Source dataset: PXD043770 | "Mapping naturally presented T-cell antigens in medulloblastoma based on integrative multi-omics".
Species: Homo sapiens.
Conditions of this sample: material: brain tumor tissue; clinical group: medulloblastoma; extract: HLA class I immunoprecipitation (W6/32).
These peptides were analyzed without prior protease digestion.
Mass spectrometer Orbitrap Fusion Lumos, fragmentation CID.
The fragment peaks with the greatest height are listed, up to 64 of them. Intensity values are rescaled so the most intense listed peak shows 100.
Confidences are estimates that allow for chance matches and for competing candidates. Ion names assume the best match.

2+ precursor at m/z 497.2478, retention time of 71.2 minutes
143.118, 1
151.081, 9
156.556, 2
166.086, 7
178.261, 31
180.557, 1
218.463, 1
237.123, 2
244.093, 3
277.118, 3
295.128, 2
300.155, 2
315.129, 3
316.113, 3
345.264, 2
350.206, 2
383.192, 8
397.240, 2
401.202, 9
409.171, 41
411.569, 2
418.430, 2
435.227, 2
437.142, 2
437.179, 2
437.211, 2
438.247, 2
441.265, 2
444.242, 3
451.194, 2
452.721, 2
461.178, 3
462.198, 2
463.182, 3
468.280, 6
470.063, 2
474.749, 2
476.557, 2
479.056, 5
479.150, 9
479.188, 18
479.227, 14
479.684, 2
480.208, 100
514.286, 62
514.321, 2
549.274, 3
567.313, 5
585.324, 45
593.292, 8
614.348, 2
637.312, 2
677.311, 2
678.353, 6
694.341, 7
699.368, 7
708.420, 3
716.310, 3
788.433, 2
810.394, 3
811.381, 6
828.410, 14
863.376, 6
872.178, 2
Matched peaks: y1 +F at 166.09 | y2 +E at 295.13 | y3 +N at 409.17 | y4 +A at 480.21 | y5 +I at 593.29 | y6 +T at 694.34 | b3 +GIE at 300.16 | b4 +T at 401.20 | b5 +I at 514.29 | b6 +A at 585.32 | b7 +N at 699.37 | b8 +E at 828.41 | y2-H2O at 277.12 | y4-H2O at 462.20 | y4-NH3 at 463.18 | y6-NH3 at 677.31 | b4-H2O at 383.19 | b6-H2O at 567.31 | b8-H2O at 810.39 | b8-NH3 at 811.38 | a2 at 143.12 | internal-NE at 244.09 | internal-ANE at 315.13
Putative peptide: GIETIANEF (confidence 0.99)
PTMs: none
Molecular formula: C44H68N10O16
Calculated mass: 992.4815 Da
Bond coverage: 6 of 8
Protein match: Heat shock protein 105 kDa (HSPH1, Q92598)
Residues: 22-30
Taxon: Homo sapiens
Order not shown by the fragments: G1-E3